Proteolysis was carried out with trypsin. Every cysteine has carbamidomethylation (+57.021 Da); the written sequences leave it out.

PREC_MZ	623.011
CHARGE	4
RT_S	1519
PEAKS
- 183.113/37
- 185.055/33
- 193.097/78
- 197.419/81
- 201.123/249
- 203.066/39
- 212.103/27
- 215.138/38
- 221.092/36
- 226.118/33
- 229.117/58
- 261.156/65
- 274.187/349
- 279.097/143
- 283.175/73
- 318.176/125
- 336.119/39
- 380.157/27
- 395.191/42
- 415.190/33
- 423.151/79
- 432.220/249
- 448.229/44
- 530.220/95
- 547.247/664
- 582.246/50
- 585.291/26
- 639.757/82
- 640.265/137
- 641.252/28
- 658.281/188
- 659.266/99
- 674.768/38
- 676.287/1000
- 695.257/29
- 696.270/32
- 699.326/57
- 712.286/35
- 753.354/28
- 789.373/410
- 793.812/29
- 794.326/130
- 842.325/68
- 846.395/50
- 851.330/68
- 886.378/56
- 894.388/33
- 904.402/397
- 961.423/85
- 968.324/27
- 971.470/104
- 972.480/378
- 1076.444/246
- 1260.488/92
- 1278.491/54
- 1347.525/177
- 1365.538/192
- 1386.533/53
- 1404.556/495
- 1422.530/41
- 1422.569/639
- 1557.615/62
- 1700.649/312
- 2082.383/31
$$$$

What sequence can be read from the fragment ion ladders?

The 4+ precursor ion, m/z 623.011, has neutral mass 2488.015 Da.

y ions read from the C-terminal end; the starting point is water plus a proton (19.018):
y2 261.156: +242.138 = possibly E + L/I, or K + N (order not shown)
y3 318.176: +57.020 = G
y4 432.220: +114.044 = N
y5 547.247: +115.027 = D
y6 676.287: +129.040 = E
y7 789.373: +113.086 = L/I
y8 904.402: +115.029 = D
Delta (MH+ - last y): 1584.62 = a gap, left open

b-ion ladder, read starting at the N-terminus, from a single proton (1.007):
b 212.103: +211.096 = possibly N + P (order not shown)
b 448.229: +236.126 = possibly H + V (order not shown)
b 585.291: +137.062 = H
b 699.326: +114.035 = N
b 846.395: +147.069 = F
b 961.423: +115.028 = D
b 1076.444: +115.021 = D
b 1278.491: +202.047 = possibly D + S (order not shown)
b 1365.538: +87.047 = S
b 1422.569: +57.031 = G
b 1700.649: +278.080 = possibly D + Y, or M + M(+15.99) (order not shown)

The complement of y 904.402 lies 163.06 from b 1422.569: Y

So far the sequence reads [211.096 Da][236.126 Da]HNFDD[202.047 Da]SGYDLEDNG[242.138 Da], with masses in place of the unread parts. Read L as L or I.

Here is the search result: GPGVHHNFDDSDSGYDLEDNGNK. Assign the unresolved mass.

GPG accounts for the 211.096 gap (calc. 211.096).
VH accounts for the 236.126 gap (calc. 236.127).
SD accounts for the 202.047 gap (calc. 202.059).
NK accounts for the 242.138 gap (calc. 242.138).
Total: 2488.016 Da calculated, 2488.015 Da from the precursor.

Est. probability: 0.99
Peak assignments:
y2	261.156
y3	318.176
y4	432.220
y5	547.247
y6	676.287
y7	789.373
y7++	395.191
y8	904.402
b3	212.103
b5	448.229
b6	585.291
b7	699.326
b8	846.395
b9	961.423
b10	1076.444
b11++	582.246
b12	1278.491
b12++	639.757
b13	1365.538
b14	1422.569
b16	1700.649
y4-NH3	415.190
y5-NH3	530.220
y6-H2O	658.281
y6-NH3	659.266
y8-H2O	886.378
b12-H2O	1260.488
b13-H2O	1347.525
b13-NH3++	674.768
b14-H2O	1404.556
b16-NH3++	842.325
int DS-H2O	185.055
int GY-CO	193.097
int DL-CO	201.123
int DS	203.066
int GY	221.092
int DL	229.117
int YD	279.097
int GYD	336.119
int DSGY	423.151